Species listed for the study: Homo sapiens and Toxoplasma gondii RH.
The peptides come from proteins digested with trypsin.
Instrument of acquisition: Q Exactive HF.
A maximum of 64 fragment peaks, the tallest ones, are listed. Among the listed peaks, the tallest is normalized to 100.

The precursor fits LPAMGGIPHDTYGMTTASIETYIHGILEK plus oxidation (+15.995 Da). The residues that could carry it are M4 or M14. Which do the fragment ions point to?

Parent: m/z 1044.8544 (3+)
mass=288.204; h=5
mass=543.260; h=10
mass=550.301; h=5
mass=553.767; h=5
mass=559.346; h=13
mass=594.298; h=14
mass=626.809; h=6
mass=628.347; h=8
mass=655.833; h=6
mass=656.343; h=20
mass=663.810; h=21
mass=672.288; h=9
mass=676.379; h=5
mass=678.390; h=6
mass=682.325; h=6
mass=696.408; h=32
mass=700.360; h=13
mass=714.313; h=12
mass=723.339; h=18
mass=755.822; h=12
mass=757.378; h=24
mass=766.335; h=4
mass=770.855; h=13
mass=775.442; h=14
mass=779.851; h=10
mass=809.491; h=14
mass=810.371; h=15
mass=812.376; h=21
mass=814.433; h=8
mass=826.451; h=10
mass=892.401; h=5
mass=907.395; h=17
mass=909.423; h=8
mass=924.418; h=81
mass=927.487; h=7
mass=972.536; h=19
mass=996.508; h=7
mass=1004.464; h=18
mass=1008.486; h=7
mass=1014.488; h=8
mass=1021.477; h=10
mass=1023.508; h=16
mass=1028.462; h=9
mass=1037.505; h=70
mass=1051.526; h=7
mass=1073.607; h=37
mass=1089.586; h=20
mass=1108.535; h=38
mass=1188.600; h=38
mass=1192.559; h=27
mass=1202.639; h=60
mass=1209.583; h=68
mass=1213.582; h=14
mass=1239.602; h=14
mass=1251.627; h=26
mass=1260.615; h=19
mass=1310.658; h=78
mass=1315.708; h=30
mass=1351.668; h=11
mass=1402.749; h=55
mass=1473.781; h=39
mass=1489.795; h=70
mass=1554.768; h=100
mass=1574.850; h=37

Checked against b6 at 543.260, b7 at 656.343 and b13++ at 663.810: M4 fits, no fit for M14. With the modification at M4, the peptide reads LPAM[Oxidation]GGIPHDTYGMTTASIETYIHGILEK.

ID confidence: confident
Assigned peaks: 543.26 b6, 553.77 b11++, 559.35 y5, 628.35 a7, 656.34 b7, 663.81 b13++, 678.39 y6-H2O, 696.41 y6, 770.86 b15-H2O++, 779.85 b15++, 809.49 y7, 826.45 b9-CH4SO, 909.42 b18++, 972.54 y8, 1021.48 b20-H2O++, 1073.61 y9, 1202.64 y10, 1315.71 y11, 1402.75 y12, 1473.78 y13, 1574.85 y14